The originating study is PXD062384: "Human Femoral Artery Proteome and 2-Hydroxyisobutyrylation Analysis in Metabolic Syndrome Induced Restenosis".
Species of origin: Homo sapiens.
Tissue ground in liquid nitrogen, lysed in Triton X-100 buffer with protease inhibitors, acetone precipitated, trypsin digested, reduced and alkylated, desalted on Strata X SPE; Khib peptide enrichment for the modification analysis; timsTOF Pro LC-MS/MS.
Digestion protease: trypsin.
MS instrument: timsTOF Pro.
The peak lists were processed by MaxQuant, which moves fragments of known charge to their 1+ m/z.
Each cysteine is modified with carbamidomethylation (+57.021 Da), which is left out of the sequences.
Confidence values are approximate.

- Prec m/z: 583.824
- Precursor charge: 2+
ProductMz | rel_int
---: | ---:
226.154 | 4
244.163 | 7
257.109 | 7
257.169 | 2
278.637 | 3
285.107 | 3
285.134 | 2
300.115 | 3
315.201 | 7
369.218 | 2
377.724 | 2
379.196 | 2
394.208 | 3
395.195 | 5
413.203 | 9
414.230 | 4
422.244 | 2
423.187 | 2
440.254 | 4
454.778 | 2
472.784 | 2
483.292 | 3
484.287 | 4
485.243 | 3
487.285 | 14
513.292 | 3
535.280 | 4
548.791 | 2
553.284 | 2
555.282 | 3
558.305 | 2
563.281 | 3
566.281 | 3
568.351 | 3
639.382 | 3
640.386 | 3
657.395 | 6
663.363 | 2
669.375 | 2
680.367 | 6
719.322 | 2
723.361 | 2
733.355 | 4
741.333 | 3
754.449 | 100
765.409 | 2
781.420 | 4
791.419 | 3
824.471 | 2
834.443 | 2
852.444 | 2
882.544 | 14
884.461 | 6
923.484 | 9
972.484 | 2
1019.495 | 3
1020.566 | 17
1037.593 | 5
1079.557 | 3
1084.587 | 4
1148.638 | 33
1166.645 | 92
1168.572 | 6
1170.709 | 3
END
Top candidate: (+26.02)-EEKPAVTAAPK
P(correct): 70%
Lower-ranked matches: none close
Precursor neutral mass: 1165.633 Da
Annotated peaks: 226.154 -> y2-H2O, 244.163 -> y2, 257.109 -> a2, 285.107 -> b2, 315.201 -> y3, 369.218 -> y4-NH3, 377.724 -> y8++, 395.195 -> b3-H2O, 413.203 -> b3, 487.285 -> y5, 563.281 -> b5-H2O, 568.351 -> y6-H2O, 639.382 -> y7-H2O, 657.395 -> y7, 680.367 -> b6, 754.449 -> y8, 781.420 -> b7, 834.443 -> b8-H2O, 852.444 -> b8, 882.544 -> y9, 923.484 -> b9, 1166.645 -> precursor